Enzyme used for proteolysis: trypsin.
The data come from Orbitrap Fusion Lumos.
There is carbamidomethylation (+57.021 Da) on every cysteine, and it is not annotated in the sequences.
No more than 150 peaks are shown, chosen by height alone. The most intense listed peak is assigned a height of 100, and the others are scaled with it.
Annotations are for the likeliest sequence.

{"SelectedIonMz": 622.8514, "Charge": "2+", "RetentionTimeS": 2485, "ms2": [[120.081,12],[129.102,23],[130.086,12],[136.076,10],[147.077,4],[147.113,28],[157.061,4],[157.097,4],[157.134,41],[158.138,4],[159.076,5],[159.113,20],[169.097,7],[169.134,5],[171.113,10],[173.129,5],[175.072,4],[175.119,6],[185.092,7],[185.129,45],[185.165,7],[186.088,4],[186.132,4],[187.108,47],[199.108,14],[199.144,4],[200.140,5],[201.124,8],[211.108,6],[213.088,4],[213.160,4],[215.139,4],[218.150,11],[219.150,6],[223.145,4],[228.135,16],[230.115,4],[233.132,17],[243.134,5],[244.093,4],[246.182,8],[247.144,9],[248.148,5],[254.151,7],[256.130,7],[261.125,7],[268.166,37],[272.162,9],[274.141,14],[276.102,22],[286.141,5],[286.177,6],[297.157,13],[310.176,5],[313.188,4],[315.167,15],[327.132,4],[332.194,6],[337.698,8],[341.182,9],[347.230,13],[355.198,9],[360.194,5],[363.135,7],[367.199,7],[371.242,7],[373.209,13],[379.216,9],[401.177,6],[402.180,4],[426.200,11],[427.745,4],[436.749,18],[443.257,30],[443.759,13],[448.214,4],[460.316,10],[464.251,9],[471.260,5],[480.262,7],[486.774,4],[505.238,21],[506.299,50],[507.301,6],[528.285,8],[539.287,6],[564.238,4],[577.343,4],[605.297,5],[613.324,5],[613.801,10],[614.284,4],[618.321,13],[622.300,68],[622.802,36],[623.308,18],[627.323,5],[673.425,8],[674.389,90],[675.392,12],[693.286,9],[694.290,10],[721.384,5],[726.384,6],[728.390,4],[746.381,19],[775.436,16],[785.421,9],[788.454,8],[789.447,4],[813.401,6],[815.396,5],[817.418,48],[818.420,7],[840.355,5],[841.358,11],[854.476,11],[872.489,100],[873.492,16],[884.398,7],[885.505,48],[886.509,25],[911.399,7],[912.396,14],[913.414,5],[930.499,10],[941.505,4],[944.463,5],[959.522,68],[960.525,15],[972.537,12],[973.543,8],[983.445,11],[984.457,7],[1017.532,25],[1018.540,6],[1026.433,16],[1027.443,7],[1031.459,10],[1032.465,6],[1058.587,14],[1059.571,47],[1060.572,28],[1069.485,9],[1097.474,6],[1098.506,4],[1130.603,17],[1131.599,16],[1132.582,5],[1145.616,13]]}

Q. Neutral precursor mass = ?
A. The expression (m/z − 1.00728) × 2 evaluates to 1243.688 Da.

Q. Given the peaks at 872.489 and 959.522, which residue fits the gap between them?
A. A gap of 87.033 fits serine (S), residue mass 87.032.

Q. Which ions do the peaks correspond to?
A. 129.102 [y1-H2O], 130.086 [y1-NH3], 136.076 [imm Y], 147.113 [y1], 159.113 [a2], 169.097 [b2-H2O], 187.108 [b2], 246.182 [y2], 256.130 [internal SVS-H2O], 268.166 [b3-H2O], 274.141 [internal SVS], 286.141 [internal SPT], 286.177 [b3], 337.698 [y6 2+], 355.198 [b4-H2O], 360.194 [internal PYV], 367.199 [internal PTPA], 373.209 [b4], 379.216 [y7-H2O 2+], 427.745 [y8-H2O 2+], 436.749 [y8 2+], 464.251 [internal PTPAP], 471.260 [y9-H2O 2+], 480.262 [y9 2+], 506.299 [y4], 507.301 [y4 iso1], 528.285 [internal PAPYV], 674.389 [y6], 675.392 [y6 iso1], 721.384 [b8-H2O], 775.436 [y7], 854.476 [y8-H2O], 872.489 [y8], 873.492 [y8 iso1], 941.505 [y9-H2O], 959.522 [y9], 960.525 [y9 iso1], 1058.587 [y10], 1145.616 [y11]

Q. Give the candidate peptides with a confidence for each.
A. VSVSPTPAPYVK
Est. probability: 99%
Alternatives: none found

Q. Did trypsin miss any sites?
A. No missed sites.